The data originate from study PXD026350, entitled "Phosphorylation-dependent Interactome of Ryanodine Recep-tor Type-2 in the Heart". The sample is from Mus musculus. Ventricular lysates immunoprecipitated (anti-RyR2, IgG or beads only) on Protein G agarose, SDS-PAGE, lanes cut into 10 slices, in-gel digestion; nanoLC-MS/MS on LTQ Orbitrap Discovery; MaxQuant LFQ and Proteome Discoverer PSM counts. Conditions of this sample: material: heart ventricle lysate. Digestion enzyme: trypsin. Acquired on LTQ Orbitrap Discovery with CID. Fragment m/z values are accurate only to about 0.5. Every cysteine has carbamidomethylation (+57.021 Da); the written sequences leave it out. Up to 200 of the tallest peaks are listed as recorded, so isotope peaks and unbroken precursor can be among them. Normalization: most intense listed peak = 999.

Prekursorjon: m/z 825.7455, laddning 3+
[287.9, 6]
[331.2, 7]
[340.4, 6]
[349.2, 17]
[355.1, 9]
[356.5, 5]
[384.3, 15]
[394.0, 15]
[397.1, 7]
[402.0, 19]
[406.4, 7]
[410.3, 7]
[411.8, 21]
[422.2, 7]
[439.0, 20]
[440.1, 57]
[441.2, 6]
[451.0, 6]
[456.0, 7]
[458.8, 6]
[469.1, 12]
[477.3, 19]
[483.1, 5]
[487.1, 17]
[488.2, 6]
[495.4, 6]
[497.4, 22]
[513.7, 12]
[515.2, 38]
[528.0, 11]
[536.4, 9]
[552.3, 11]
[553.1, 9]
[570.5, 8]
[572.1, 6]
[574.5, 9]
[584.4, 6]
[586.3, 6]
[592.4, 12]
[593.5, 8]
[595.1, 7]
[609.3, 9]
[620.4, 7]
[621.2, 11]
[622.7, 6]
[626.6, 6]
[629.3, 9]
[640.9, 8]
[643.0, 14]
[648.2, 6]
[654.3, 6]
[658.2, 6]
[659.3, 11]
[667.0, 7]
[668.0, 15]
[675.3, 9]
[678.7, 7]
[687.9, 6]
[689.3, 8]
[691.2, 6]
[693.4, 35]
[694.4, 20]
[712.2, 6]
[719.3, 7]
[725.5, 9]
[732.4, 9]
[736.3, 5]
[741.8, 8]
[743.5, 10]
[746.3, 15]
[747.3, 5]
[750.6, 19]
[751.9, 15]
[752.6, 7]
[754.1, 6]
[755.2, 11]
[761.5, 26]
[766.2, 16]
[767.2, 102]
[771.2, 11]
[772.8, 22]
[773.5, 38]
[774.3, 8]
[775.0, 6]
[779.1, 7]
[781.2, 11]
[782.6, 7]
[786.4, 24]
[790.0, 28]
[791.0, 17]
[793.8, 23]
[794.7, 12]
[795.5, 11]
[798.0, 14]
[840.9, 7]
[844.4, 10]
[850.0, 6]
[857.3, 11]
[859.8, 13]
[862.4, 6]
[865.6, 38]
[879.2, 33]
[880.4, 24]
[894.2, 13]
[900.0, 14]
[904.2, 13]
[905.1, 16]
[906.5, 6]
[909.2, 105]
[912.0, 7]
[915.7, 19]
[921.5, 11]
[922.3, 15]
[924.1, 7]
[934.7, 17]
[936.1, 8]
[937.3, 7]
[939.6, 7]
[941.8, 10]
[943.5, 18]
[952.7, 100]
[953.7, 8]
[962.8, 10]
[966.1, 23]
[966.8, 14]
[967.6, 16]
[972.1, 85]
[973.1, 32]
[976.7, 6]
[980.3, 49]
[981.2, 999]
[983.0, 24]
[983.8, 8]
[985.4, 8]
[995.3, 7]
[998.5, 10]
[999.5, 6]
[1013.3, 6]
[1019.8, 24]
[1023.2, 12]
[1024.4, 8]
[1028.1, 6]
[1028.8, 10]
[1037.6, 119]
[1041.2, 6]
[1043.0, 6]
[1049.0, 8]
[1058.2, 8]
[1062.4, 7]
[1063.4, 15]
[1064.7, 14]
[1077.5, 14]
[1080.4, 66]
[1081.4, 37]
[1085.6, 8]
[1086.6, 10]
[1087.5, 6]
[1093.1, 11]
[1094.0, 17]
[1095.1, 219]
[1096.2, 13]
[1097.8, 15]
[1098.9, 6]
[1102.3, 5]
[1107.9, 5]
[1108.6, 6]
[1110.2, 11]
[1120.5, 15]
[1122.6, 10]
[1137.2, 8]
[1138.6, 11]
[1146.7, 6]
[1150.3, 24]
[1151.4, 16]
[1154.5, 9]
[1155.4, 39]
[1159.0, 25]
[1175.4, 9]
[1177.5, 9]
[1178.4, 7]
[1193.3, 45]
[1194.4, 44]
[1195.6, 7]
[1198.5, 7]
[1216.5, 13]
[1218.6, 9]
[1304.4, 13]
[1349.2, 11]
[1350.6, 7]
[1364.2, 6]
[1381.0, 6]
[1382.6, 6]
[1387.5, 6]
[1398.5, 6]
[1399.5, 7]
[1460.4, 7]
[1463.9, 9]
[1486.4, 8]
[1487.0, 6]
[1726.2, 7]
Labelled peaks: 786.4 (y7), 865.6 (y14^2), 909.2 (y15^2 +S), 952.7 (y16^2 +S), 981.2 (y17^2 +G), 1037.6 (y18^2 +I), 1095.1 (y19^2 +D), 1159.0 (y20^2 +Q), 515.2 (b5), 972.1 (y17-18^2), 767.2 (y20-18^3)
Potential peptides:
1. ASQDIGSSLNW[Dioxidation]LQQEPDGTIKR	90%
Modified residues: dioxidation on W11; Elemental formula: C104H167N31O39; Intensity explained: 44%; Cleavages seen: 8 of 21; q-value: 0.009; Observed mass: 2474.215 Da; Residues the ladder does not order: A1-S2, L9-E15, P16-R22